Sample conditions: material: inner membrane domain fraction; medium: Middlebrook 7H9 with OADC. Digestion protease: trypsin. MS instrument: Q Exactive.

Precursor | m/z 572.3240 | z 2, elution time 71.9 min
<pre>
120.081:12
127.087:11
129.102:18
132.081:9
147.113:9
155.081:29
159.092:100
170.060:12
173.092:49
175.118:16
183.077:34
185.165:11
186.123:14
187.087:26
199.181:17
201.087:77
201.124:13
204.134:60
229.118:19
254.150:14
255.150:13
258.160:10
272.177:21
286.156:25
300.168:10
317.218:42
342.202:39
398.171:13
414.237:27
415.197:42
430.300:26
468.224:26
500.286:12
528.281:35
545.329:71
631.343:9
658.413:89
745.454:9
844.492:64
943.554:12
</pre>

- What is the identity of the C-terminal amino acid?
  K = lysine.

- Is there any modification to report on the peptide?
  None.

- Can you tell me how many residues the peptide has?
  Length: 10 residues.

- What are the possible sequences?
  #1 EAVWIDLIGK: high

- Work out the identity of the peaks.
  y1 at 147.113, y2 at 204.134, y3 at 317.218, y4 at 430.300, y5 at 545.329, y6 at 658.413, y7 at 844.492, y8 at 943.554, b2 at 201.087, y1-H2O at 129.102, y2-H2O at 186.123, y7-NH3 2+ at 414.237, b2-H2O at 183.077, b4-H2O at 468.224, a2 at 173.092, int ID-CO at 201.124, int ID at 229.118, int VW-CO at 258.160, int WI-CO at 272.177, int VW at 286.156, int WI at 300.168, int IDL at 342.202, int WID at 415.197, int WIDL at 528.281, W immonium at 159.092